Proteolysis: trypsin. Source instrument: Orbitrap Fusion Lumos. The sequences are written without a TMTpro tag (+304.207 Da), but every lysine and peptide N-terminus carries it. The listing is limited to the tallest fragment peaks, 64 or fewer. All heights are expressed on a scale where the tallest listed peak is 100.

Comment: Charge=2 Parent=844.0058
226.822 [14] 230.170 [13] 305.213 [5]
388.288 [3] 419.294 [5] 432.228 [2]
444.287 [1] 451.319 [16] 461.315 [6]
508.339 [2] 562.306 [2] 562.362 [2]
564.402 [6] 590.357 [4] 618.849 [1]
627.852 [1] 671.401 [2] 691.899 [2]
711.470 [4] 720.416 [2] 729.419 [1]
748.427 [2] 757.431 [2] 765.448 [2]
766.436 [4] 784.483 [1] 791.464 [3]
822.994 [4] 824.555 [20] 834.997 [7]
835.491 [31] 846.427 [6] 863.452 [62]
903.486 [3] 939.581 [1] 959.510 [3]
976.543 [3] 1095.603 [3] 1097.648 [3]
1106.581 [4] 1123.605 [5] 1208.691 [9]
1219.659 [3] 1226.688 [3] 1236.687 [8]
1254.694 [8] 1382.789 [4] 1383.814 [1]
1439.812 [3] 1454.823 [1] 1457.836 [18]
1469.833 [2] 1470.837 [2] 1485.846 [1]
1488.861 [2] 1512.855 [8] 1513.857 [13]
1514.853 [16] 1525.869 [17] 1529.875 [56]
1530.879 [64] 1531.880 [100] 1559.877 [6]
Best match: REGTDLFLK
Match confidence: confident, 99%
Precursor mass error: +0.5 ppm; Bond coverage: 7 of 8; Observed mass: 1685.997 Da; Order not shown by the fragments: G3-T4
Fragment ions:
305.213: intact tag
432.228: b_5(2+)
451.319: y_1
461.315: b_1
562.306: b_7(2+)
562.362: a_2
564.402: y_2
590.357: b_2
618.849: b_8(2+)
711.470: y_3
748.427: b_4
824.555: y_4
834.997: parent-H2O(2+)
835.491: parent-NH3(2+)
846.427: b_5-NH3
863.452: b_5
939.581: y_5
959.510: b_6-NH3
976.543: b_6
1095.603: a_7
1097.648: y_7
1106.581: b_7-NH3
1123.605: b_7
1208.691: y_8-H2O
1219.659: b_8-NH3
1226.688: y_8
1236.687: b_8